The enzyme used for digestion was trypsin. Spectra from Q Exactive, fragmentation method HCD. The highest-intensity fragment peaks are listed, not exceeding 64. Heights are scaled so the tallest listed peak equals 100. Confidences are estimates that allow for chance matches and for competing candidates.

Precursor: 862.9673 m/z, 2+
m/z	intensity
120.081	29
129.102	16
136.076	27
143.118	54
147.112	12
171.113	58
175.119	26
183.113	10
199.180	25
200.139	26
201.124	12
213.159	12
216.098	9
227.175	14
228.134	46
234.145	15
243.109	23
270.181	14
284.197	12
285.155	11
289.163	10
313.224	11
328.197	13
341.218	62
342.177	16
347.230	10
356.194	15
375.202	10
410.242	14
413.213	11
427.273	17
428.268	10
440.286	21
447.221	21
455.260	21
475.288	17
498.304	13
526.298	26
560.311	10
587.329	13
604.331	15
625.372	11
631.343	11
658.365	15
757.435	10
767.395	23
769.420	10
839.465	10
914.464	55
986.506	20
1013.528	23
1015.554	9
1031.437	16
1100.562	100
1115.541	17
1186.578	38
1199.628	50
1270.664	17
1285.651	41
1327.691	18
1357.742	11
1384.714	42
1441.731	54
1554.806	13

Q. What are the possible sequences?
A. AVLGGGAVSVFYEQLSK [99%]

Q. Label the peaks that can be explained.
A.
1100.562 → y9
341.218 → b4
171.113 → b2
914.464 → y7
1441.731 → y14
143.118 → a2
1199.628 → y10
228.134 → LGG internal
1384.714 → y13
120.081 → imm(F)
136.076 → imm(Y)
526.298 → b7
1013.528 → y8
243.109 → GGGA internal
767.395 → y6
455.260 → b6
1327.691 → y12
475.288 → y4
1270.664 → y11
129.102 → y1-H2O
604.331 → y5
234.145 → y2
270.181 → VLG internal
498.304 → a7
1554.806 → y15
147.112 → y1
284.197 → b3
201.124 → LS internal
213.159 → VL internal
313.224 → a4
625.372 → b8
285.155 → LGGG internal
347.230 → y3
183.113 → LS-H2O internal

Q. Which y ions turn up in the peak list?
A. y1, y2, y3, y4, y5, y6, y7, y8, y9, y10, y11, y12, y13, y14 and y15.

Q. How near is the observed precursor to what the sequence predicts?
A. Theory gives m/z 862.9645; the error is then +3.2 ppm.

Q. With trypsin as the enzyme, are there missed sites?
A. Missed sites: 0.